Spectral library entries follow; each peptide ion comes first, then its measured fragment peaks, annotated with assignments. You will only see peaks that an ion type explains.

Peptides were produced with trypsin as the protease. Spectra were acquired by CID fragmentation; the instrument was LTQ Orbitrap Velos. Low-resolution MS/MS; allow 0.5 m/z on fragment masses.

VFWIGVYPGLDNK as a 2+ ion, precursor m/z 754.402
(962.47,999) = y9;
(806.40,849) = y7;
(643.40,605) = y6;
(865.49,576) = b7;
(631.38,456) = y11^2+;
(702.46,447) = b6;
(745.31,374) = parent-H2O^2+;
(433.25,312) = b3;
(1075.53,304) = y10;
(963.56,290) = y9 iso1;
(546.34,241) = y5 or b4;
(807.55,231) = y7 iso1;
(905.54,210) = y8;
(603.34,176) = b5;
(866.42,165) = b7 iso1;
(644.44,108) = y6 iso1;
(703.42,95) = b6 iso1;
(518.28,95) = a4;
(1076.56,94) = y10 iso1
Match confidence: 0.99

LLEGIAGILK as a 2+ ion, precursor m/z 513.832
(800.53,999) = y8;
(671.51,333) = y7;
(227.15,217) = b2;
(801.52,205) = y8 iso1;
(501.38,185) = y5;
(199.07,181) = a2;
(504.89,112) = parent-H2O^2+;
(430.31,95) = y4;
(356.21,71) = b3;
(597.35,64) = b6;
(672.54,56) = y7 iso1;
(526.35,45) = b5;
(614.48,42) = y6;
(767.48,39) = b8;
(400.80,38) = y8^2+;
(498.37,37) = a5;
(880.55,35) = b9;
(913.58,31) = y9;
(260.16,30) = y2;
(502.33,25) = y5 iso1;
(782.53,20) = y8-H2O;
(881.52,15) = b9 iso1;
(431.26,14) = y4 iso1;
(768.47,10) = b8 iso1
Match confidence: 0.99